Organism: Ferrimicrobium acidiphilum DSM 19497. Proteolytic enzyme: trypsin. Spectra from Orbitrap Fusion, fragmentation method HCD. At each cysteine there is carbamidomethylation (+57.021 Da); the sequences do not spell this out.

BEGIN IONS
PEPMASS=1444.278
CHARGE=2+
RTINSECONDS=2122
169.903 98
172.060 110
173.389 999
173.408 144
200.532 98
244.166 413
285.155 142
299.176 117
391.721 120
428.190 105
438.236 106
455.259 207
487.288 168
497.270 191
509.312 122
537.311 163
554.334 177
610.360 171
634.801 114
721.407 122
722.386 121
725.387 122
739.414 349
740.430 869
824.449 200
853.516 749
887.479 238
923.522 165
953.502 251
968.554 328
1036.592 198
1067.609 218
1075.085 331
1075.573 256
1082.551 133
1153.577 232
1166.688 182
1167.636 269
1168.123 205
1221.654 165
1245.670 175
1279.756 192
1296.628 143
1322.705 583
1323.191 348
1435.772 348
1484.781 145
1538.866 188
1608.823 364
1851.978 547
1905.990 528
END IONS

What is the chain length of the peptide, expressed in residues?
Length: 29 residues.

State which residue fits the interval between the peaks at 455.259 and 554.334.
The residue mass of valine (V) is 99.068, which matches the gap of 99.075.

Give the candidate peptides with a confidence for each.
VNALGVGQPSIGQQGSDIVVDLPGVKDPK
Probability: 99%
Could also be: none in contention

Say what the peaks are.
244.166: y(2); 487.288: y(4); 740.430: y(7); 853.516: y(8); 968.554: y(9); 1067.609: y(10); 1166.688: y(11); 1279.756: y(12); 1538.866: y(15); 1851.978: y(18); 1075.085: y(21)++; 1167.636: y(23)++; 1245.670: y(25)++; 285.155: b(3); 455.259: b(5); 554.334: b(6); 739.414: b(8); 1036.592: b(11); 1221.654: b(13); 1608.823: b(17); 1322.705: b(27)++; 438.236: b(5)-NH3; 537.311: b(6)-NH3; 721.407: b(8)-H2O; 722.386: b(8)-NH3; 1075.573: b(12)-H2O; 1435.772: parent-NH3++; 497.270: internal PGVKD

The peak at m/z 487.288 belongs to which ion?
The peak at m/z 487.288 is the ion y(4), which here means the last 4 residues (KDPK), charge 1+.

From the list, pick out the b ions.
b3, b5, b6, b8, b11, b13, b17 and b27.

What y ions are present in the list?
y2, y4, y7, y8, y9, y10, y11, y12, y15, y18, y21, y23 and y25.

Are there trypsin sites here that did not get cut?
Missed cleavages: 1; C-terminal to K26.